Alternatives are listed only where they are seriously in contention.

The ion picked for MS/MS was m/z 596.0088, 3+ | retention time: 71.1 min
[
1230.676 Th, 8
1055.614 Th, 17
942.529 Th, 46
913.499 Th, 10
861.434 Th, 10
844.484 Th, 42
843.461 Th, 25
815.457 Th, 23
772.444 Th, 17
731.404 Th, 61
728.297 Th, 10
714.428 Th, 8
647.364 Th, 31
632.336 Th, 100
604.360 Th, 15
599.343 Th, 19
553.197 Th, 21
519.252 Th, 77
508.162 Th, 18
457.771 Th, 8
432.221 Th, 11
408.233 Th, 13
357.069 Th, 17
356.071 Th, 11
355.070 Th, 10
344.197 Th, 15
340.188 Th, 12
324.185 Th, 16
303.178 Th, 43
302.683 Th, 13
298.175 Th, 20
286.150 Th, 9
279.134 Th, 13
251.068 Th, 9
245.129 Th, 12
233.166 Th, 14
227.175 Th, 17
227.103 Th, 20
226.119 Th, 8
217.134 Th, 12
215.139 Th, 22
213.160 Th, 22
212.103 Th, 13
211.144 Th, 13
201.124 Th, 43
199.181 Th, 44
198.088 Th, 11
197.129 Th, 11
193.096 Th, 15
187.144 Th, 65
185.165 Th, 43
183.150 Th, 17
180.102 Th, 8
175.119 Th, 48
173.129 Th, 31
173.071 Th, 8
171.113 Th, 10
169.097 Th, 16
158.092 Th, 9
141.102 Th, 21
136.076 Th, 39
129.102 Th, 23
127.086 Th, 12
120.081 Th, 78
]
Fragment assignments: 175.119 [y1+ +R], 303.178 [y2+ +Q], 432.221 [y3+ +E], 519.252 [y4+ +S], 632.336 [y5+ +I], 731.404 [y6+ +V], 844.484 [y7+ +L], 227.175 [b2+ +LL], 599.343 [b5+ +DKE], 843.461 [b7+ +PF], 942.529 [b8+ +V], 1055.614 [b9+ +L], 158.092 [y1-NH3+], 286.150 [y2-NH3+], 340.188 [b6-NH3++], 199.181 [a2+], 173.129 [internal-IS-CO], 185.165 [internal-VL-CO], 201.124 [internal-IS], 213.160 [internal-VL], 217.134 [internal-PF-CO], 227.103 [internal-EP], 245.129 [internal-PF], 344.197 [internal-PFV], 120.081 [imm(F)]
Top hit: LLDKEPFVLVISEQR - high
Mods: none; Elemental formula: C82H136N20O24; Precursor mass error: +0.5 ppm; Explained intensity: 58%; Backbone bonds with an ion: 10 of 14; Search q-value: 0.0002; Order not fixed by the main ion series: D3-E5, P6-F7

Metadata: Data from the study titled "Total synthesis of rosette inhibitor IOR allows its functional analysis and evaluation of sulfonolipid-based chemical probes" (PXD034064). Digested with trypsin.